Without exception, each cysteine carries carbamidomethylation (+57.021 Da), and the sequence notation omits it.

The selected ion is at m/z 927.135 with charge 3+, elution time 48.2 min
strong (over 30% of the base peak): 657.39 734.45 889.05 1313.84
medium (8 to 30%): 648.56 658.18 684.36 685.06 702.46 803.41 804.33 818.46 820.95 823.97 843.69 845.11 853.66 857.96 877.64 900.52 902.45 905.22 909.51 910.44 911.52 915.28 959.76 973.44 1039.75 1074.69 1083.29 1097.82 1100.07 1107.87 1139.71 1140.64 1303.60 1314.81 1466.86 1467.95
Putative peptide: TYAKGQYIDVVEVPAADGVTDLDALR
Assignment confidence: 90%
Monoisotopic mass: 2778.4076 Da; Backbone bonds with an ion: 7 of 25; Neutral mass: 2778.383 Da; Residues the ladder does not order: T1-V10, V11-V13, P14-A16, G18-V19, D21-L25
Annotated peaks:
  648.56 y13-H2O^2+
  657.39 y13^2+
  702.46 y6
  803.41 y7
  804.33 y7 M+1
  820.95 y16^2+
  853.66 b16^2+
  959.76 y9
  1039.75 b20^2+
  1074.69 y10
  1139.71 b10
  1140.64 b10 M+1
  1303.60 b25^2+
  1313.84 y13
  1314.81 y13 M+1
  1466.86 b13
  1467.95 b13 M+1

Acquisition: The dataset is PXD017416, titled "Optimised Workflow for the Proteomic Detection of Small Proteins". The sample comes from Bacillus subtilis subsp. subtilis str. 168. Digestion enzyme: trypsin. Ion dissociation was performed by CID. Low-resolution MS/MS; allow 0.5 m/z on fragment masses.